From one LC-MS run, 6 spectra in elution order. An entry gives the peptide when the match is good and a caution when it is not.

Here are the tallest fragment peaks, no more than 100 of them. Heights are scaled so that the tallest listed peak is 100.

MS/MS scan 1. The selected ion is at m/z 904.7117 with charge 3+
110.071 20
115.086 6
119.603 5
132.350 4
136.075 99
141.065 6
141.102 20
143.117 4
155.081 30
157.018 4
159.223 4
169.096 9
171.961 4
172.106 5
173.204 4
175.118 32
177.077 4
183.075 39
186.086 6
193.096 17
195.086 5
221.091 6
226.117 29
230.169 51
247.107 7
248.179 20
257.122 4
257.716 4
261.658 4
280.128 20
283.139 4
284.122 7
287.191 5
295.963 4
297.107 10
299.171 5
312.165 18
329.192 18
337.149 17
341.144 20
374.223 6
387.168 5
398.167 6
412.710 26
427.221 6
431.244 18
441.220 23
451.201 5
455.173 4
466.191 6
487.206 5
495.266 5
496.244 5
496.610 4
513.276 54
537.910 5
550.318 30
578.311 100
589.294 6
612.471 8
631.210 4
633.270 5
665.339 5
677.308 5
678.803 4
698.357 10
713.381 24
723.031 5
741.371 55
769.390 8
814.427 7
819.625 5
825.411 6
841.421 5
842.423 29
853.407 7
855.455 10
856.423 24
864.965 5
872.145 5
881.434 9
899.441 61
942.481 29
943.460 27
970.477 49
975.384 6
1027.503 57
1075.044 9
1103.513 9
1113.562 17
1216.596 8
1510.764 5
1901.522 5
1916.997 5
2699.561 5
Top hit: [TMT6plex]-GSGFYTGAGPAGDTS[Phospho]TGGGHAANGGYD selected as M+1
ID confidence: 0.35
Competing matches: [TMT6plex]-GSGFYTGAGPAGDTST[Phospho]GGGHAANGGYD selected as M+1 (0.30); [TMT6plex]-GSGFYTGAGPAGDT[Phospho]STGGGHAANGGYD selected as M+1 (0.25)
Same sequence; the site is what is uncertain.
Neutral mass: 2711.113 Da (M+1 peak)
Marked peaks for the leading candidate:
m/z 578.311: b4+
m/z 136.075: immonium Y
m/z 899.441: b7+
m/z 1027.503: b9+
m/z 741.371: b5+
m/z 230.169: whole tag
m/z 970.477: b8+
m/z 550.318: a4+
m/z 226.117: int AGP
m/z 842.423: b6+
m/z 942.481: a8+
m/z 713.381: a5+
m/z 341.144: int PAGD
m/z 110.071: immonium H
m/z 431.244: b3+
m/z 297.107: y2+
m/z 881.434: b7-H2O+
m/z 814.427: a6+
m/z 374.223: b2+
m/z 186.086: int GAG
m/z 975.384: y11+
m/z 287.191: b1+
m/z 283.139: int GAGP
m/z 257.122: int AAN

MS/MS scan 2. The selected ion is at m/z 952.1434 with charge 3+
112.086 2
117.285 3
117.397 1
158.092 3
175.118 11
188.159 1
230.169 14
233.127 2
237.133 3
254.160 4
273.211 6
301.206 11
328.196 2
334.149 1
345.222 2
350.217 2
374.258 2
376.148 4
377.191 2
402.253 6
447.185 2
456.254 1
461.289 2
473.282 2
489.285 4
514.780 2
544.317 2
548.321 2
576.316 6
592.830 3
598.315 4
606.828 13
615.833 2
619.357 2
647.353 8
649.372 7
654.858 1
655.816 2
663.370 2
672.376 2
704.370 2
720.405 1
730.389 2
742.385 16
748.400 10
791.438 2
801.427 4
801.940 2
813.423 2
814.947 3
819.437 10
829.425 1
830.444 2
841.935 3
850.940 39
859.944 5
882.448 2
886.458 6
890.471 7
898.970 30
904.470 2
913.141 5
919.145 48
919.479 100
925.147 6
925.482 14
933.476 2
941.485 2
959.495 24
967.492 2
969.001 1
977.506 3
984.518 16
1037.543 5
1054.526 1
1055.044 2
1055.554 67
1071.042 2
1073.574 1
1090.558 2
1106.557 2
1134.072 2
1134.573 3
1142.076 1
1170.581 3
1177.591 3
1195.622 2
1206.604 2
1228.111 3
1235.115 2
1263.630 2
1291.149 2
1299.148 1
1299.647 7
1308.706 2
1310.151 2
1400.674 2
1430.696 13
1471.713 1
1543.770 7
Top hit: [TMT6plex]-ATSSATAAS[Phospho]PRLPYDAPGSAGAAQGLR selected as M+1
ID confidence: 0.99
PTMs: a TMT 6/10/11-plex tag on the N-terminus and phosphorylation on S9
Theoretical neutral mass: 2852.4021 Da
Neutral mass: 2853.408 Da (M+1 peak)
Marked peaks:
m/z 919.479: prec-H3PO4+++ isotope
m/z 1055.554: y12+
m/z 919.145: prec-H3PO4+++
m/z 850.940: b15-H3PO4++
m/z 898.970: y18++
m/z 959.495: b9-H3PO4+
m/z 984.518: y11+
m/z 742.385: int PRLPYD
m/z 230.169: whole tag
m/z 1430.696: y15+
m/z 606.828: b11-H3PO4++
m/z 175.118: y1+
m/z 301.206: b1+
m/z 819.437: b7+
m/z 748.400: b6+
m/z 647.353: b5+
m/z 1543.770: y16+
m/z 890.471: b8+
m/z 576.316: b4+
m/z 273.211: a1+
m/z 886.458: b16-H3PO4++
m/z 402.253: b2+
m/z 1037.543: y12-H2O+
m/z 489.285: b3+
m/z 376.148: int PYD
m/z 254.160: int PR
m/z 801.427: b7-H2O+
m/z 1228.111: y26-H3PO4++
m/z 1170.581: y13+
m/z 841.935: y17-NH3++
m/z 1134.573: y24-H3PO4++ isotope
m/z 158.092: y1-NH3+
m/z 1177.591: y25-H3PO4++
m/z 672.376: y7+
m/z 663.370: b12-H3PO4++
m/z 1291.149: b26-H3PO4++
m/z 619.357: a5+
m/z 112.086: immonium R-NH3
m/z 967.492: y11-NH3+
m/z 1106.557: b22-H3PO4++
m/z 328.196: y3-NH3+
m/z 1071.042: b21-H3PO4++
m/z 730.389: b6-H2O+
m/z 461.289: a3+
m/z 447.185: int PYDA
m/z 544.317: y5+
m/z 548.321: a4+
m/z 374.258: a2+
m/z 473.282: y4+
m/z 655.816: b11++
m/z 345.222: y3+
m/z 791.438: a7+
m/z 933.476: y19-H3PO4++
m/z 830.444: y9+
m/z 1090.558: y23-H3PO4++
m/z 1055.044: y22-H3PO4++
m/z 813.423: y9-NH3+
m/z 1134.072: y24-H3PO4++
m/z 456.254: y4-NH3+
m/z 720.405: a6+
m/z 1142.076: b23-H3PO4++
m/z 969.001: y20-H3PO4++

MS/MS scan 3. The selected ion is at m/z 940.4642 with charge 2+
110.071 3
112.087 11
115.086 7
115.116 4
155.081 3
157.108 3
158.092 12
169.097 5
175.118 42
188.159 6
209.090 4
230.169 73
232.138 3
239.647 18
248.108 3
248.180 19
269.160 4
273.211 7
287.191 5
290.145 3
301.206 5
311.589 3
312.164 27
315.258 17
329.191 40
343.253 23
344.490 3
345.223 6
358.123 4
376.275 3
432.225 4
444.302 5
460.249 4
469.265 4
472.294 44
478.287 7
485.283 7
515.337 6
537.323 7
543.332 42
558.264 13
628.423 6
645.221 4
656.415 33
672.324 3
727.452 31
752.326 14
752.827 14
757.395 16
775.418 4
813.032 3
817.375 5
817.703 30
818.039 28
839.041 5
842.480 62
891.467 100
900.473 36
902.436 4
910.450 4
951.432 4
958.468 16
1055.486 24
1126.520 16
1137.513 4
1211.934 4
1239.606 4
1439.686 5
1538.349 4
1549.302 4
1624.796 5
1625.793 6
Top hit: [TMT6plex]-LEALAN[Deamidated]GGS[Phospho]GSQGVPGR
ID confidence: 0.90
PTMs: a TMT 6/10/11-plex tag on the N-terminus, deamidation on N6 and phosphorylation on S9
Theoretical neutral mass: 1878.9040 Da
Neutral mass: 1878.914 Da
Marked peaks:
m/z 891.467: prec-H3PO4++
m/z 230.169: whole tag
m/z 842.480: b6+
m/z 472.294: b2+
m/z 543.332: b3+
m/z 175.118: y1+
m/z 329.191: y3+
m/z 656.415: b4+
m/z 727.452: b5+
m/z 312.164: y3-NH3+
m/z 1055.486: y12-H3PO4+
m/z 343.253: b1+
m/z 315.258: a1+
m/z 1126.520: y13-H3PO4+
m/z 757.395: y8+
m/z 158.092: y1-NH3+
m/z 112.087: immonium R-NH3
m/z 485.283: y5+
m/z 628.423: a4+
m/z 515.337: a3+
m/z 1439.686: y16-H3PO4+
m/z 444.302: a2+
m/z 1239.606: y14-H3PO4+
m/z 157.108: y1-H2O+
m/z 155.081: int PG
m/z 232.138: y2+

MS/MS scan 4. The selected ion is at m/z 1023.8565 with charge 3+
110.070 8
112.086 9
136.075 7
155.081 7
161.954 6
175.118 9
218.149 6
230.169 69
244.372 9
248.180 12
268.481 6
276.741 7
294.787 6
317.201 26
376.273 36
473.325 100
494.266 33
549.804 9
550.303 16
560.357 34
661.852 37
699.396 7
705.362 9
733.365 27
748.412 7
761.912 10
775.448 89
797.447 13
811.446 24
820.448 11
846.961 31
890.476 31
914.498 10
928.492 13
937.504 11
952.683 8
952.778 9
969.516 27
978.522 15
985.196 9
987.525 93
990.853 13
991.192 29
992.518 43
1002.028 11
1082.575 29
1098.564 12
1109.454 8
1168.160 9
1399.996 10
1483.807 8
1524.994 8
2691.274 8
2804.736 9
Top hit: [TMT6plex]-SSNQSPLRPGSSLVAY[Phospho]QPN[Deamidated]GGTSPK[TMT6plex] selected as M+1
ID confidence: 0.50
Competing matches: [TMT6plex]-SSNQSPLRPGS[Phospho]SLVAYQPNGGTSPK[TMT6plex] selected as M+2 (0.40)
Neutral mass: 3068.548 Da (M+1 peak)
Marked peaks for the leading candidate:
m/z 473.325: y2+
m/z 987.525: y8+
m/z 775.448: y6+
m/z 230.169: whole tag
m/z 661.852: b11-H2O++
m/z 376.273: y1+
m/z 560.357: y3+
m/z 494.266: y8++
m/z 846.961: b15-H2O++
m/z 890.476: y7+
m/z 991.192: prec-H3PO4+++ isotope
m/z 1082.575: b8-NH3+
m/z 969.516: y8-H2O+
m/z 733.365: b5+
m/z 317.201: b1+
m/z 811.446: b14-H2O++
m/z 550.303: b8++
m/z 990.853: prec-H3PO4+++
m/z 1098.564: y9-NH3+
m/z 820.448: b14++
m/z 761.912: b13-H2O++
m/z 112.086: immonium R-NH3
m/z 705.362: b12-H2O++
m/z 136.075: immonium Y
m/z 155.081: int PG

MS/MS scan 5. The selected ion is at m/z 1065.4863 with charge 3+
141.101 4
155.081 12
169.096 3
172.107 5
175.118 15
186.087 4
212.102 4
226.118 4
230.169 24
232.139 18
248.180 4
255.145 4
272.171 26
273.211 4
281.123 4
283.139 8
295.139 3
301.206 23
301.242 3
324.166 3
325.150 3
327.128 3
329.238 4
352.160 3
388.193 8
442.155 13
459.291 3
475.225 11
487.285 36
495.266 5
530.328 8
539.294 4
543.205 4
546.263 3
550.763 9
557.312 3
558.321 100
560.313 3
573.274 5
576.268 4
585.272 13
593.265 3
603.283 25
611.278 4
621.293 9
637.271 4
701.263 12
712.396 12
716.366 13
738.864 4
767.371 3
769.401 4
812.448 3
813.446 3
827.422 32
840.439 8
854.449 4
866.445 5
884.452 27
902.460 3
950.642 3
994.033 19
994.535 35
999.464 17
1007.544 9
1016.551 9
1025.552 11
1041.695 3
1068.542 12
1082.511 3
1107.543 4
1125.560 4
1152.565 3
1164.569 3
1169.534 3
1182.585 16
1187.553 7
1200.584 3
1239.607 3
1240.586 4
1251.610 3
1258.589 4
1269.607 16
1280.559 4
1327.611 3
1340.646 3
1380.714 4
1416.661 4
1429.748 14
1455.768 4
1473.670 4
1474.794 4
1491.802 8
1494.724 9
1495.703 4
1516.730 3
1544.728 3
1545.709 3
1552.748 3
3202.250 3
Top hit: [TMT6plex]-AWAPGN[Deamidated]GDTSASAGAGPGASGGPSPALGAS[Phospho]SSGR selected as M+1
ID confidence: 0.90
PTMs: a TMT 6/10/11-plex tag on the N-terminus, deamidation on N6 and phosphorylation on S30
Theoretical neutral mass: 3192.4312 Da
Neutral mass: 3193.437 Da (M+1 peak)
Marked peaks:
m/z 558.321: b3+
m/z 487.285: b2+
m/z 827.422: b6+
m/z 884.452: b7+
m/z 603.283: y7-H3PO4+
m/z 230.169: whole tag
m/z 301.206: b1+
m/z 232.139: y2+
m/z 999.464: b8+
m/z 1269.607: y15-H3PO4+
m/z 1182.585: y14-H3PO4+
m/z 175.118: y1+
m/z 716.366: y8-H3PO4+
m/z 442.155: int PGN[Deamidated]GD
m/z 712.396: b5+
m/z 155.081: int PG
m/z 1068.542: y12-H3PO4+
m/z 701.263: y7+
m/z 475.225: y5-H3PO4+
m/z 1494.724: y18-H3PO4+
m/z 283.139: int GAGP
m/z 388.193: y4-H2O+
m/z 530.328: a3+
m/z 1187.553: b10+
m/z 866.445: b7-H2O+
m/z 226.118: int APG
m/z 212.102: int GPG
m/z 1416.661: b13+
m/z 141.101: int AP-CO
m/z 1258.589: b11+
m/z 543.205: int PGN[Deamidated]GDT
m/z 1125.560: y13-H3PO4+
m/z 273.211: a1+
m/z 1280.559: y14+
m/z 186.087: int GAG
m/z 1240.586: b11-H2O+
m/z 1473.670: b14+
m/z 1340.646: y16-H3PO4+
m/z 459.291: a2+
m/z 1327.611: b12-H2O+
m/z 1169.534: b10-H2O+
m/z 1544.728: b15+
m/z 327.128: int PGN[Deamidated]G
m/z 1082.511: b9-H2O+
m/z 546.263: y6-H3PO4+
m/z 169.096: int AP

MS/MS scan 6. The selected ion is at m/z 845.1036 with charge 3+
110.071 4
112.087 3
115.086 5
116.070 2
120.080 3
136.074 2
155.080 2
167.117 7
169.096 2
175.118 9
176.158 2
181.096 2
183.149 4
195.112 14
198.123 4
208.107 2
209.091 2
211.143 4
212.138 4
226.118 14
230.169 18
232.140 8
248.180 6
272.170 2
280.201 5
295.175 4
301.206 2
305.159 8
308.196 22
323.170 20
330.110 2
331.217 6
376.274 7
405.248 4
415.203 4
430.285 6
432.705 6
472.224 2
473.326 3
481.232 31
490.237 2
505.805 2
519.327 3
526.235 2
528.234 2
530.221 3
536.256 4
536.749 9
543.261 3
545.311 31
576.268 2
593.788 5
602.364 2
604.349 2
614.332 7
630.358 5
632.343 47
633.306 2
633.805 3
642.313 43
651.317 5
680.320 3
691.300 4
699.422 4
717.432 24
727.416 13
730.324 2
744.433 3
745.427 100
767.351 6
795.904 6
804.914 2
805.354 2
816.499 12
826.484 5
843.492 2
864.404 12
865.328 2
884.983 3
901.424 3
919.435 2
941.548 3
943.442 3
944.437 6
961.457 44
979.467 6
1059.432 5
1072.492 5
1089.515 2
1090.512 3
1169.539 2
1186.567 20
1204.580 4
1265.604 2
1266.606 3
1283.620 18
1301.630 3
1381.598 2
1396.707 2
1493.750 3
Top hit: [TMT6plex]-TVDSLVPPLPPQPPSHQNS[Phospho]GR selected as M+1
ID confidence: 0.98
PTMs: a TMT 6/10/11-plex tag on the N-terminus and phosphorylation on S19
Theoretical neutral mass: 2531.2736 Da
Neutral mass: 2532.289 Da (M+1 peak)
Marked peaks:
m/z 745.427: b5+
m/z 632.343: b4+
m/z 961.457: y9-H3PO4+
m/z 642.313: y12-H3PO4++
m/z 481.232: y9-H3PO4++
m/z 545.311: b3+
m/z 717.432: a5+
m/z 308.196: int PPL
m/z 323.170: int PPQ
m/z 1186.567: y11-H3PO4+
m/z 1283.620: y12-H3PO4+
m/z 230.169: whole tag
m/z 195.112: int PP
m/z 226.118: int PQ
m/z 727.416: b5-H2O+
m/z 864.404: y8-H3PO4+
m/z 175.118: y1+
m/z 232.140: y2+
m/z 167.117: int PP-CO
m/z 614.332: b4-H2O+
m/z 331.217: b1+
m/z 795.904: y15-H3PO4++
m/z 432.705: y8-H3PO4++
m/z 430.285: b2+
m/z 767.351: y7-H3PO4+
m/z 630.358: int PPLPPQ
m/z 593.788: y11-H3PO4++
m/z 826.484: b6-H2O+
m/z 1059.432: y9+
m/z 183.149: int PL-CO
m/z 405.248: int PPLP
m/z 415.203: y4-H3PO4+
m/z 691.300: y12++
m/z 110.071: immonium H
m/z 198.123: int PQ-CO
m/z 211.143: int PL
m/z 1493.750: y14-H3PO4+
m/z 941.548: b7+
m/z 543.261: y5-H3PO4+
m/z 112.087: immonium R-NH3
m/z 680.320: y6-H3PO4+
m/z 530.221: y9++
m/z 1090.512: y10-H3PO4+ isotope
m/z 604.349: a4+
m/z 1396.707: y13-H3PO4+
m/z 865.328: y7+
m/z 1089.515: y10-H3PO4+
m/z 208.107: y4-H3PO4++
m/z 1381.598: y12+

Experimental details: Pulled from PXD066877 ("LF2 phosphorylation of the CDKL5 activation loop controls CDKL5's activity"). Species sampled: Chlamydomonas reinhardtii. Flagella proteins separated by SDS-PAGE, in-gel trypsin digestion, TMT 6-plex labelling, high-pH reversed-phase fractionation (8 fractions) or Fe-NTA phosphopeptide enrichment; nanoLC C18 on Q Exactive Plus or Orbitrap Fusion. Conditions of this sample: method: TMT 6-plex, Q Exactive Plus. Digestion was done with trypsin. Peptide fragmentation: HCD.